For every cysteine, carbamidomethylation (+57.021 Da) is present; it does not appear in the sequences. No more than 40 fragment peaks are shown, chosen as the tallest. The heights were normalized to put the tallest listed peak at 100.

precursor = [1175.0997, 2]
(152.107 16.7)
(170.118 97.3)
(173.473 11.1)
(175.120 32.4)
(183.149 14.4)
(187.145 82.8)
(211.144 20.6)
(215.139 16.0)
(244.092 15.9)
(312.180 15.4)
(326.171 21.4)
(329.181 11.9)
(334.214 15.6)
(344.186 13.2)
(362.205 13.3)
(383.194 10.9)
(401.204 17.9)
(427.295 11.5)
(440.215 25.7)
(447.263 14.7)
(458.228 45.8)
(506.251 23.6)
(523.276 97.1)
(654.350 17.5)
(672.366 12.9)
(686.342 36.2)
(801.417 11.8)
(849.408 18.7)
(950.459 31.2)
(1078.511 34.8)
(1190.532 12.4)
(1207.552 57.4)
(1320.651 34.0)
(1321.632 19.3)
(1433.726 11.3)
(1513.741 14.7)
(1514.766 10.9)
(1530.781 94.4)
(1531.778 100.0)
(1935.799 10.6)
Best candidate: TLGGEK[hydroxyisobutyryl]FPLIEQTYYPNHR
ID confidence: 90%
PTMs: hydroxyisobutyrylation on K6
Elemental formula: C108H161N27O32
Calculated monoisotopic mass: 2348.1801 Da
Precursor error: +2.0 ppm
Matched intensity: 81%
Backbone bonds with an ion: 15 of 18
Source protein: Synapsin-2 (Syn2, Q64332)
Taxon: Mus musculus
Precursor neutral mass: 2348.185 Da
Residues the ladder does not order: T1-L2, P16-N17
Explained peaks:
- 175.120: y1
- 312.180: y2
- 523.276: y4
- 686.342: y5
- 849.408: y6
- 950.459: y7
- 1078.511: y8
- 1207.552: y9
- 1320.651: y10
- 1433.726: y11
- 1530.781: y12
- 215.139: b2
- 329.181: b4
- 458.228: b5
- 672.366: b6
- 506.251: y4-NH3
- 1190.532: y9-NH3
- 1513.741: y12-NH3
- 440.215: b5-H2O
- 654.350: b6-H2O
- 801.417: b7-H2O
- 187.145: a2
- 183.149: PL-CO internal
- 211.144: PL internal
- 244.092: GGE internal
- 326.171: EK[hydroxyisobutyryl]-H2O internal
- 344.186: EK[hydroxyisobutyryl] internal
- 383.194: GEK[hydroxyisobutyryl]-H2O internal
- 401.204: GEK[hydroxyisobutyryl] internal
- 1531.778: y12 13C

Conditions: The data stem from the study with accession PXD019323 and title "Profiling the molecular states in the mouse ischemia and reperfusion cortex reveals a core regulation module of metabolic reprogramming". Sample from Mus musculus. Proteolysis was carried out with trypsin. Spectra were acquired by HCD fragmentation; the instrument was Q Exactive Plus.